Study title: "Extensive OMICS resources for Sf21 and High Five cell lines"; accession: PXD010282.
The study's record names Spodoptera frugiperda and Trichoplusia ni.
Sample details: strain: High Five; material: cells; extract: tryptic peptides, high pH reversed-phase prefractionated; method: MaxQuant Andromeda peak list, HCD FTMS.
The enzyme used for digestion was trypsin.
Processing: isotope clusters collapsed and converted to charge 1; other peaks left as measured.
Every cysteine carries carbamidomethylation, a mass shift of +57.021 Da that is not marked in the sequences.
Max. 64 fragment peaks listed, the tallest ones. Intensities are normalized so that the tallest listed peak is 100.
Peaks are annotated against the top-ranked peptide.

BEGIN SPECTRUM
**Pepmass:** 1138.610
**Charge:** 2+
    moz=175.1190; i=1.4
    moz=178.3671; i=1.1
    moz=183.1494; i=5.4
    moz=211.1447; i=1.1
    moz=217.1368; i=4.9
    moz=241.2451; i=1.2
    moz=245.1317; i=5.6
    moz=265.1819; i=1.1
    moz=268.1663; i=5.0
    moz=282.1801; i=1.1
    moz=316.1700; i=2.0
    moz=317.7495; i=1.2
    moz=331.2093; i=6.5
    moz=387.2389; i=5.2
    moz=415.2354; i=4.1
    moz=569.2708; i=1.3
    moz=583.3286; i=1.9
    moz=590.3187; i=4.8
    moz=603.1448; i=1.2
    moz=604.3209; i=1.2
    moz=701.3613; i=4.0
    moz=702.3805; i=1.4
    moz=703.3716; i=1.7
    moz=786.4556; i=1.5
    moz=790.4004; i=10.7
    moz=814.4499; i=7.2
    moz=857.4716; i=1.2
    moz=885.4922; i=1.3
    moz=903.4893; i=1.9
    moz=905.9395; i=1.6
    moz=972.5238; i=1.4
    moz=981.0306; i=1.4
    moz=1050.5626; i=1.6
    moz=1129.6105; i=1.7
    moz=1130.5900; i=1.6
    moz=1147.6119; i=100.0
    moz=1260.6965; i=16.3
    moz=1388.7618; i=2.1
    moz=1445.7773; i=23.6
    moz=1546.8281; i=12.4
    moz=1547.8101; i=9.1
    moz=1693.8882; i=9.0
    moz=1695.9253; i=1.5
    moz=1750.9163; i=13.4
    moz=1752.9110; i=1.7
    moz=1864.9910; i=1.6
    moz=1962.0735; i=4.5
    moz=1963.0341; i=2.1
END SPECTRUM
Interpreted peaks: [(175.1190, "y1+"), (331.2093, "y3+"), (703.3716, "y7+"), (790.4004, "y8+"), (903.4893, "y9+"), (1050.5626, "y10+"), (1147.6119, "y11+"), (1260.6965, "y12+"), (1388.7618, "y13+"), (1445.7773, "y14+"), (1546.8281, "y15+"), (1693.8882, "y16+"), (1750.9163, "y17+"), (981.0306, "y19++"), (245.1317, "b2+"), (316.1700, "b3+"), (583.3286, "b6+"), (1129.6105, "b11+"), (1130.5900, "y11-NH3+"), (972.5238, "y19-NH3++"), (217.1368, "a2+"), (183.1494, "int PL-CO"), (211.1447, "int PL"), (268.1663, "int PLG"), (282.1801, "int LAP"), (415.2354, "int PLGF")]
Top candidate: MLAPLGFTGQIPFLSLGSDVGR (prob. 99%)
PTMs: none | Formula: C104H166N26O29S | Backbone bonds with an ion: 15 of 21 | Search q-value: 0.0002 | Source protein: LOW QUALITY PROTEIN: methyltransferase-like protein 13 (LOC113501336, A0A7E5WC18) | Location: 354-375 | Precursor neutral mass: 2275.205 Da | Order not fixed by the main ion series: M1-L2, P4-L5, L16-D19, V20-G21